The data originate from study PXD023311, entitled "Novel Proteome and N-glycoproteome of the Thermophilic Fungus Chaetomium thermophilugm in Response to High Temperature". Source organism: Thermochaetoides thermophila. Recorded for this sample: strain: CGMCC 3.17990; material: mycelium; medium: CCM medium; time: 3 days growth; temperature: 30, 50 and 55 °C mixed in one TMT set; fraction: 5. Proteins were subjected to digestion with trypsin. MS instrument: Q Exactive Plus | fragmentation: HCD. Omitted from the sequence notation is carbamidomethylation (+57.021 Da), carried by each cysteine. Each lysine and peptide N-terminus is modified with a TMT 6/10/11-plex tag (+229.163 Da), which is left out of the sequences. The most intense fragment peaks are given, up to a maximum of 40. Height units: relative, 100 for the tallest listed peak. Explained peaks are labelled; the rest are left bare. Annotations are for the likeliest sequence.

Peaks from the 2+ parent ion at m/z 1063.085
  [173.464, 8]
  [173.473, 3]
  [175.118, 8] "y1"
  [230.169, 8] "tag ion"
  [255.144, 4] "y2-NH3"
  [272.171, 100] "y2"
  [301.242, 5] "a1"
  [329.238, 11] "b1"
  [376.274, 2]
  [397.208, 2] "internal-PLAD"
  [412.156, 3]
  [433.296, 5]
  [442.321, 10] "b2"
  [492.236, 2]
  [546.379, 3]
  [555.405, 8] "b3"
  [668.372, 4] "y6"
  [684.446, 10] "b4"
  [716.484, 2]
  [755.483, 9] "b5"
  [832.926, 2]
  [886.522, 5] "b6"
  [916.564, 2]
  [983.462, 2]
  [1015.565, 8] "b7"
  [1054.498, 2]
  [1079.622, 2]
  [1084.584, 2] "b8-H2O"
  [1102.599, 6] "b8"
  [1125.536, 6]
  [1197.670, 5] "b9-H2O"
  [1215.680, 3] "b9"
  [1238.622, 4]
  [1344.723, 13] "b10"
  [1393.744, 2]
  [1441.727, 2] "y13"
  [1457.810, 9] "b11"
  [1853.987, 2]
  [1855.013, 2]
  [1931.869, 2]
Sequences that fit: {"VILEAMESLEIPLADPR": "very high"}
Mods: only the fixed ones
Theoretical neutral mass: 2124.1703 Da
Bond coverage: 13 of 16
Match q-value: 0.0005
Protein: Uncharacterized protein (CTHT_0022920, G0S4I2)
Location: 83-99
Species: Chaetomium thermophilum
Precursor neutral mass: 2124.155 Da
Residues whose order the peaks leave open: P12-D15